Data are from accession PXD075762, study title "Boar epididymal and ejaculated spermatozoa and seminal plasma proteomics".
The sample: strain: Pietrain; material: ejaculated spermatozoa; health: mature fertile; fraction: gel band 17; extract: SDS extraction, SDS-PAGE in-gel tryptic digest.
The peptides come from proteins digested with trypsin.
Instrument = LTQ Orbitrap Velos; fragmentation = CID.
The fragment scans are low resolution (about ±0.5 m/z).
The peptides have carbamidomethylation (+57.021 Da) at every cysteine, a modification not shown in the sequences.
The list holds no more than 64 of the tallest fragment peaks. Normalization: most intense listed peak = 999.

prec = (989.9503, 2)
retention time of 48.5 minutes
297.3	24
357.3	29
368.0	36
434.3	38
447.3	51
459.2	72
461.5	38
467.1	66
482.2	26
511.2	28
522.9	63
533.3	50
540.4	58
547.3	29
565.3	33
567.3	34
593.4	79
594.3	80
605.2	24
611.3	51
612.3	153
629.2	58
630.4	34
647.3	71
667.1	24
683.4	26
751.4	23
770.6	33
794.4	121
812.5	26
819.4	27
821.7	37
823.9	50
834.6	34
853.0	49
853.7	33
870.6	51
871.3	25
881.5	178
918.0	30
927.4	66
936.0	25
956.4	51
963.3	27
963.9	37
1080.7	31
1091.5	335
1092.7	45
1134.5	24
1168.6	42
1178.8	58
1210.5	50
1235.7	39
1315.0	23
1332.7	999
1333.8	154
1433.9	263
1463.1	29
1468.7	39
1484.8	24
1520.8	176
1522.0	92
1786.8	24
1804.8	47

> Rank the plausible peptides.
DANSASTPGSPLSPTEYER (almost certain)

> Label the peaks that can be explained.
467.1 = y(3) +YER, 794.4 = y(6) +PTE, 881.5 = y(7) +S, 1091.5 = y(9) +PL, 1235.7 = y(11) +GS, 1332.7 = y(12) +P, 1433.9 = y(13) +T, 1520.8 = y(14) +S, 459.2 = b(5), 647.3 = b(7) +ST, 1804.8 = b(18), 630.4 = b(7)-NH3, 1168.6 = b(13)-NH3, 1786.8 = b(18)-H2O, 1484.8 = a(16), 1333.8 = y(12) 13C

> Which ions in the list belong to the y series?
y3, y6, y7, y9, y11, y12, y13 and y14.